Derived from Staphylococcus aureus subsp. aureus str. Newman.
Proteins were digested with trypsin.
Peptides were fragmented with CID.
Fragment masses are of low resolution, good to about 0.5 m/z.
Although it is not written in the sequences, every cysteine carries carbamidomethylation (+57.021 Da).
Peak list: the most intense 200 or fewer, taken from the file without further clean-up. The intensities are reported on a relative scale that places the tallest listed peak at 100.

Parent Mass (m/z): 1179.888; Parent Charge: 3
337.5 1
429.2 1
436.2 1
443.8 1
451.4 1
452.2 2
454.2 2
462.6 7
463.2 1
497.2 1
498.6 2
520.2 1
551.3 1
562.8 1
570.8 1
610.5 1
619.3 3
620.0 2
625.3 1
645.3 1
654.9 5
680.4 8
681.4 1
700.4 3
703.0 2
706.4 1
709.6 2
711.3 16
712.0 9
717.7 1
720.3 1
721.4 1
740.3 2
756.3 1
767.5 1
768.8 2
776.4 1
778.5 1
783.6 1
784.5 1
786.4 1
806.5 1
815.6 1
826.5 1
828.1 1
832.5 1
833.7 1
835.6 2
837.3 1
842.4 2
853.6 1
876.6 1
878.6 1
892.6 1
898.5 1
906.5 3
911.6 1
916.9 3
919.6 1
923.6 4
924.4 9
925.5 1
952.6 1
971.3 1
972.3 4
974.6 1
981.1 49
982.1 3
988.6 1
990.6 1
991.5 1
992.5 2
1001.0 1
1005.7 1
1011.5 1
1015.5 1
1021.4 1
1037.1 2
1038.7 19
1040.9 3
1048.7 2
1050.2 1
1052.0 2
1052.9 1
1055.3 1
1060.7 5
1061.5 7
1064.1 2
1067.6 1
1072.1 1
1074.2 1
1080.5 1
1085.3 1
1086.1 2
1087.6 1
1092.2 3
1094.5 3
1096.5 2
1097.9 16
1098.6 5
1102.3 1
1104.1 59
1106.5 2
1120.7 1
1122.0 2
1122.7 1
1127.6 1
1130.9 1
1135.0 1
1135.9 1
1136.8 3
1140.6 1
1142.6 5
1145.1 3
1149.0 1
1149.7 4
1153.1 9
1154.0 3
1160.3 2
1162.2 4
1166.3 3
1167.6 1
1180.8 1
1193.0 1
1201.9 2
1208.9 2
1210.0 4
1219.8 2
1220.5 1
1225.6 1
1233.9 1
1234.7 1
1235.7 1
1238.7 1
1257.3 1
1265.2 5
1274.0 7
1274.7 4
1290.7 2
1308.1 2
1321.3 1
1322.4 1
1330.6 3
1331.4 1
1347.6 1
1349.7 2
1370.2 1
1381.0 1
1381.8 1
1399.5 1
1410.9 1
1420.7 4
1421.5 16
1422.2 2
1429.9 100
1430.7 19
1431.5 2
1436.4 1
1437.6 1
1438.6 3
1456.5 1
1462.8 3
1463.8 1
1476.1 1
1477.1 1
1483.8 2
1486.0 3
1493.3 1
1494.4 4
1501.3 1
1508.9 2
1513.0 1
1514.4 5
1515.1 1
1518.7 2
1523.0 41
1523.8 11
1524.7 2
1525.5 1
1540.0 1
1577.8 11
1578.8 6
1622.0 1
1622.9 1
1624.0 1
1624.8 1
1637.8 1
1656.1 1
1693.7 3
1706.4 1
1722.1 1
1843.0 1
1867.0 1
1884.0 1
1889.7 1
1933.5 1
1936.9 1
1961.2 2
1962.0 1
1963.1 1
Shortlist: {"LDEK[Label:13C(6)15N(2)]GEPTLELNDDGGYFDLAPTDLGENCR[Label:13C(6)15N(4)]R[Label:13C(6)15N(4)]": "99%"}
Calculated mass: 3536.6360 Da
Matched intensity: 55%
Assigned peaks: 619.3 is y10^2; 654.9 is y11^2; 680.4 is b6; 681.4 is b6+i; 711.3 is y12^2; 906.5 is y7-18; 924.4 is y7; 925.5 is y7+i; 981.1 is y17^2; 1038.7 is y18^2; 1097.9 is y29-18^3; 1104.1 is y29^3; 1153.1 is y20^2; 1265.2 is y22-18^2; 1274.0 is y22^2; 1420.7 is y25-18^2; 1421.5 is y12; 1429.9 is y25^2; 1462.8 is b13; 1463.8 is b13+i; 1494.4 is y26^2; 1523.0 is y27^2; 1577.8 is b14; 1578.8 is b14+i